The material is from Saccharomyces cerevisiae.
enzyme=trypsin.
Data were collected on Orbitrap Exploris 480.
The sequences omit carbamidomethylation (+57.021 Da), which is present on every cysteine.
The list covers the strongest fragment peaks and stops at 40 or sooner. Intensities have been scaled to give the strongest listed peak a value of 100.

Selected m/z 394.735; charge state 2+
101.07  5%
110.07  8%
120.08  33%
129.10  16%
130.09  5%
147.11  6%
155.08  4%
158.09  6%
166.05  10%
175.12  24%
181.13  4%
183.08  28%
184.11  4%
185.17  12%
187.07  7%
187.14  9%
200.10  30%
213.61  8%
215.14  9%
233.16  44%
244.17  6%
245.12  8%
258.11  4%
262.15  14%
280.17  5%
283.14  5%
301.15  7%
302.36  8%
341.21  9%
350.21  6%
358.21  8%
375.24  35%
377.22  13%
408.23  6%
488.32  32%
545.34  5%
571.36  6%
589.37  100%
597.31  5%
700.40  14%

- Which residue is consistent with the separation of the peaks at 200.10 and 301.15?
  The observed gap, 101.05, agrees with the residue mass of threonine (T), 101.05.

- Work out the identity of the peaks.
  101.07 imm. Q, 158.09 y1-NH3, 175.12 y1, 183.08 b2-NH3, 187.14 int(TI-CO), 200.10 b2, 215.14 int(TI), 245.12 y2-NH3, 262.15 y2, 283.14 b3-H2O, 301.15 b3, 350.21 y6-H2O 2+, 358.21 y3-NH3, 375.24 y3, 488.32 y4, 571.36 y5-H2O, 589.37 y5, 700.40 y6-NH3

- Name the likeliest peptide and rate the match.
  AQTILSR (99%)

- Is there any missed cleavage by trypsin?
  Zero.

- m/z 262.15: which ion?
  The identity of the m/z 262.15 peak is y2: the last 2 residues (SR), charge 1+.

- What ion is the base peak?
  Identity of m/z 589.37: y5 - the last 5 residues (TILSR), charge 1+.

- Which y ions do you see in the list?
  y1, y2, y3, y4 and y5.